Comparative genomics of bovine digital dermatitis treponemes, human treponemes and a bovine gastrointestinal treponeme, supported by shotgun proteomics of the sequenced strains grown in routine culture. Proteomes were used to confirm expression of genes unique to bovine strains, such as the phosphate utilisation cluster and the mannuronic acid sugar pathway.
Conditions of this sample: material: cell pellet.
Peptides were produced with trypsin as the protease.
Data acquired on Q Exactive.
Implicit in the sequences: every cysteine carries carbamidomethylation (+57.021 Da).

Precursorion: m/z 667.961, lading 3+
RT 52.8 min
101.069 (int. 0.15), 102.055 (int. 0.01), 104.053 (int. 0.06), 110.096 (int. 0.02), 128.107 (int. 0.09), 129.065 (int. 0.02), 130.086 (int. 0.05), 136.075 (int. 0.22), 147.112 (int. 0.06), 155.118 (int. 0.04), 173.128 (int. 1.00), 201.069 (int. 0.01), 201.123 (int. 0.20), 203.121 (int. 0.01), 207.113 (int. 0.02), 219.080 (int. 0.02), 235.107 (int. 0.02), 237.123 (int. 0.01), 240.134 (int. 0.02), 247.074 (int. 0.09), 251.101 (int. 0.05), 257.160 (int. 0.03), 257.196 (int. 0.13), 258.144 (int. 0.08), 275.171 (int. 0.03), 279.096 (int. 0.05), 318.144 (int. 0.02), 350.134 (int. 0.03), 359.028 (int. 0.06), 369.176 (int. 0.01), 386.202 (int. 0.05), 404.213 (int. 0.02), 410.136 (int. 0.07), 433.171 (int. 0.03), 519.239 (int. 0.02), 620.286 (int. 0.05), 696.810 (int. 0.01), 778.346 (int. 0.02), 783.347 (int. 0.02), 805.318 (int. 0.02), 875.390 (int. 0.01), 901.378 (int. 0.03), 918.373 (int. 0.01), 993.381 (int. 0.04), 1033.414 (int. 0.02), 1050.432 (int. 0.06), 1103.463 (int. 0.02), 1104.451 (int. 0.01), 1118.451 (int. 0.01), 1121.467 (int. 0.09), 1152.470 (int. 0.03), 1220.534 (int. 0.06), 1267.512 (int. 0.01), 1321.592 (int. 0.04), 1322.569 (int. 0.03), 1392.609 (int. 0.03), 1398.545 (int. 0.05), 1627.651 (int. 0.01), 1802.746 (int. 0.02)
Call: unidentified
Measured neutral mass: 2000.861 Da